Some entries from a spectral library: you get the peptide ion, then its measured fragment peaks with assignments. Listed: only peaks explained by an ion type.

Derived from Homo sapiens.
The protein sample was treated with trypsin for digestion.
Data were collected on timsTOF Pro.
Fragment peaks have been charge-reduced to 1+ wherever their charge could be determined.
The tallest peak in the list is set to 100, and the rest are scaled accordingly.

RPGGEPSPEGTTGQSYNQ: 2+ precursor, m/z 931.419
<peaks>
* 1861.8427 | 100 p
* 1715.7784 | 6 b17
* 1601.7196 | 2 b16
* 1583.7205 | 4 b16-H2O
* 1438.6530 | 2 b15
* 1420.6444 | 5 b15-H2O
* 1351.6306 | 5 b14
* 1223.5703 | 5 b13
* 1166.5486 | 5 b12
* 1065.4908 | 5 b11
* 964.4404 | 6 b10
* 955.4118 | 1 y9
* 907.4266 | 6 b9
* 898.3755 | 2 y8
* 801.3721 | 3 b16++
* 696.2949 | 6 y6
* 681.3330 | 12 b7
* 639.2772 | 1 y5
* 511.2102 | 6 y4
* 497.2483 | 9 b5
* 494.1797 | 2 y4-NH3
* 424.1823 | 4 y3
* 368.2025 | 2 b4
* 261.1170 | 8 y2
</peaks>
Confidence: 99%